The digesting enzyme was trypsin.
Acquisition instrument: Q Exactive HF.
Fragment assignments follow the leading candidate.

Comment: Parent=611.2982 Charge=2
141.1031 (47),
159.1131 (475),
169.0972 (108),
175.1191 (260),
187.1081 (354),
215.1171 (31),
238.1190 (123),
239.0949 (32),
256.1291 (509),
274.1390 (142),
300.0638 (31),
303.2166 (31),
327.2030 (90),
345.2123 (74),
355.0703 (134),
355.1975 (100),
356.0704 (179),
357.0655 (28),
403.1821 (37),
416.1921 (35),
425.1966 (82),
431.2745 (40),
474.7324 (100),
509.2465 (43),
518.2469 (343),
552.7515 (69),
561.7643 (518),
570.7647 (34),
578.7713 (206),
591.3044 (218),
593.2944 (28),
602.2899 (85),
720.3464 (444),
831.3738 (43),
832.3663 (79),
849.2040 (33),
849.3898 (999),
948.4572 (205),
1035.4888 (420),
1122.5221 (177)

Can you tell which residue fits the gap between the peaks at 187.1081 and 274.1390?
A residue mass of 87.0320, that of serine (S), matches the observed gap of 87.0309.

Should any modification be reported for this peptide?
Yes. On the peptide: carbamidomethylation on C7.

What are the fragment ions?
159.1131 a2, 169.0972 b2-H2O, 175.1191 y1, 187.1081 b2, 256.1291 b3-H2O, 274.1390 b3, 303.2166 y2, 355.1975 b4-H2O, 403.1821 int SSVE, 416.1921 y6-H2O²⁺, 425.1966 y6²⁺, 431.2745 y3, 474.7324 y7²⁺, 509.2465 y8-H2O²⁺, 518.2469 y8²⁺, 561.7643 y9²⁺, 591.3044 y4, 602.2899 precursor-H2O²⁺, 720.3464 y5, 831.3738 y6-H2O, 832.3663 y6-NH3, 849.3898 y6, 948.4572 y7, 1035.4888 y8, 1122.5221 y9

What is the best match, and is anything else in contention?
- VSSVEEC[Carbamidomethyl]QKR [firm]

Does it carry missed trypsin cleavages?
1: after K9.

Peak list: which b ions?
b2 and b3.